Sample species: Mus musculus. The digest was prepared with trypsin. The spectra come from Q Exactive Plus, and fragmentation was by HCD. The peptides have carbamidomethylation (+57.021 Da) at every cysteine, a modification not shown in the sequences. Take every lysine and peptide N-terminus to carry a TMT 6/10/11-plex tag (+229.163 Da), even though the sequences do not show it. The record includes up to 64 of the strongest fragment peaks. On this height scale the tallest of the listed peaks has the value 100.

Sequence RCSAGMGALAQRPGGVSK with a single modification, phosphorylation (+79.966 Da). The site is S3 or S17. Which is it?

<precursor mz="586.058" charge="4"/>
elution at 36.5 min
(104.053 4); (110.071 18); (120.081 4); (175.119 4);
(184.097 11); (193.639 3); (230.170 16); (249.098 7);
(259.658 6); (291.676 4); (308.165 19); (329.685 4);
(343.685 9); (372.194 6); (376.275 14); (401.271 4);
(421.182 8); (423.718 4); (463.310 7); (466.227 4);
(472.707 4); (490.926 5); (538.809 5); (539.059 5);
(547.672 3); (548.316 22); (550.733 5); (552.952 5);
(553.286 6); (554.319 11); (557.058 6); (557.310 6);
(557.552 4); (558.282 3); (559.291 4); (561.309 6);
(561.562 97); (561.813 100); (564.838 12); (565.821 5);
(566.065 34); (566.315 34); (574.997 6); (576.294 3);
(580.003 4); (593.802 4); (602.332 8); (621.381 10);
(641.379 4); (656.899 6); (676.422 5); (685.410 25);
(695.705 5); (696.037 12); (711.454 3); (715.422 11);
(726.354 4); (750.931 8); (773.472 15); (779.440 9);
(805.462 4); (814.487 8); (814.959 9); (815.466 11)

The modified site is S3, giving RCS(ph)AGMGALAQRPGGVSK. Fits S3, not S17: y9(2+) at 564.838, y12(2+) at 685.410 and y6 at 773.472.

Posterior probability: 0.99
Fragment assignments:
* 561.813 = p-H3PO4(4+) isotope
* 561.562 = p-H3PO4(4+)
* 685.410 = y12(2+)
* 308.165 = b3-H3PO4(2+)
* 230.170 = cleaved tag
* 773.472 = y6
* 376.275 = y1
* 564.838 = y9(2+)
* 815.466 = y15(2+) isotope
* 621.381 = y10(2+)
* 779.440 = y14(2+)
* 343.685 = b4-H3PO4(2+)
* 814.959 = y15(2+)
* 421.182 = b5(2+)
* 750.931 = y13(2+)
* 463.310 = y2
* 372.194 = b5-H3PO4(2+)
* 656.899 = y11(2+)
* 676.422 = y5
* 550.733 = b8(2+)
* 466.227 = b7-H3PO4(2+)
* 104.053 = immonium M
* 593.802 = b10-H3PO4(2+)
* 193.639 = b1(2+)
* 558.282 = b9-H3PO4(2+)